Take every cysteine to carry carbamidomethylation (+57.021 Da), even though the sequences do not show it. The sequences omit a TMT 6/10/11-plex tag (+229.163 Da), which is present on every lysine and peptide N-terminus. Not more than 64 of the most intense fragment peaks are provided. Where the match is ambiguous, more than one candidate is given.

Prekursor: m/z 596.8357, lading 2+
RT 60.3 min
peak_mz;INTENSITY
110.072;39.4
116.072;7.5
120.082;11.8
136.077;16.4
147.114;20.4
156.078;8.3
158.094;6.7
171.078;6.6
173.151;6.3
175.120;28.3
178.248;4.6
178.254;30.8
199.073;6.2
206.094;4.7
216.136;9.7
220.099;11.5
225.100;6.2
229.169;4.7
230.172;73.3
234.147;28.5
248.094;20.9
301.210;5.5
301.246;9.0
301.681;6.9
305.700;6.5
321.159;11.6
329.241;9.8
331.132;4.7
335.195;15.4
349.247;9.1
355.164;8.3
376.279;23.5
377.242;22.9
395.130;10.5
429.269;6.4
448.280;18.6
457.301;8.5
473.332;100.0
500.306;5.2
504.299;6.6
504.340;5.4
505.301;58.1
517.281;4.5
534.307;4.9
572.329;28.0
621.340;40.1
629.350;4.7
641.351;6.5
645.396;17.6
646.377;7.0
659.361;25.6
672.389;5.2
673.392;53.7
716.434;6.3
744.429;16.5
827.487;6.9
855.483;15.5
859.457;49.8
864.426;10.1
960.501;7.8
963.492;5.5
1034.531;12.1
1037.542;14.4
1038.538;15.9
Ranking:
  VQDSPVYR [very high]
Theoretical neutral mass: 1191.6451 Da
Precursor error: +9.9 ppm
Matched intensity: 29%
Backbone bonds with an ion: 6 of 7
Protein match: Transcriptional regulator, LysR family (Dhaf_0263, B8G0R2)
Protein positions: 263-270
Protein's organism: Desulfitobacterium hafniense
Precursor neutral mass: 1191.657 Da
Order not fixed by the main ion series: P5-V6
Peak identities: 136.077 [imm(Y)]; 158.094 [y1-NH3]; 175.120 [y1]; 230.172 [whole tag]; 301.246 [a1]; 321.159 [y2-NH3]; 329.241 [b1]; 457.301 [b2]; 517.281 [y4-NH3]; 534.307 [y4]; 572.329 [b3]; 621.340 [y5]; 641.351 [b4-H2O]; 659.361 [b4]; 827.487 [a6]; 855.483 [b6]; 864.426 [y7]

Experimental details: Source organism: Desulfitobacterium hafniense DCB-2. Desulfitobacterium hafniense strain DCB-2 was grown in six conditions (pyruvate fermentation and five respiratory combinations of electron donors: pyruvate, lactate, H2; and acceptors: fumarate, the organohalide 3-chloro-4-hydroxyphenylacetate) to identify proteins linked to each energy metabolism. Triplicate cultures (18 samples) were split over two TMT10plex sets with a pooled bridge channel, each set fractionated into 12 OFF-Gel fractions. Enzyme: trypsin. Mass spectrometer Orbitrap Fusion Lumos, fragmentation HCD.